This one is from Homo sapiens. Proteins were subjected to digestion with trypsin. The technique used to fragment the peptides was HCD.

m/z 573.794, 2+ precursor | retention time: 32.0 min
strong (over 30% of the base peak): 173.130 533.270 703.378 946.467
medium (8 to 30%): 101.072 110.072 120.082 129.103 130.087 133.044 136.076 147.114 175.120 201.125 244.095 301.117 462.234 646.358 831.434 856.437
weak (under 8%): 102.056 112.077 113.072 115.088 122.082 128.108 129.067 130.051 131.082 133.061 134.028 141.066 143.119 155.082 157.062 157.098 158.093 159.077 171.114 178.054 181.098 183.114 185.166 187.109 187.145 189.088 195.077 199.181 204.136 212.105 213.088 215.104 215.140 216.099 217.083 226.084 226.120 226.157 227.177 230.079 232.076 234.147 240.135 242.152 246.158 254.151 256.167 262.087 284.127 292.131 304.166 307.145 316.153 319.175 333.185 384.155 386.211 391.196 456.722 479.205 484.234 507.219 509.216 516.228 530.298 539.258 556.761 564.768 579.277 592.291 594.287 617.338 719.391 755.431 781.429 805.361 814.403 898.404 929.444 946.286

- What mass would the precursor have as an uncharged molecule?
  In daltons, 1145.573, from (m/z − 1.00728) × 2.

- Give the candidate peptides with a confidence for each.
  TVDQGIAASQ(+0.98)R - 99%

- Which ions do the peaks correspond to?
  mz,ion
101.072,Q immonium
131.082,internal-AS-CO
141.066,internal-AS-H2O
143.119,internal-GI-CO
158.093,y1-NH3
159.077,internal-AS
171.114,internal-GI
173.130,a2
175.120,y1
183.114,b2-H2O
187.109,internal-VD-CO
189.088,internal-SQ(+0.98)-CO
201.125,b2
215.104,internal-VD
216.099,internal-DQ-CO
217.083,internal-SQ(+0.98)
242.152,internal-GIA
244.095,internal-DQ
256.167,internal-IAA
301.117,internal-DQG
304.166,y2
316.153,b3
391.196,y3
462.234,y4
533.270,y5
646.358,y6
703.378,y7
814.403,y8-NH3
831.434,y8
929.444,y9-NH3
946.467,y9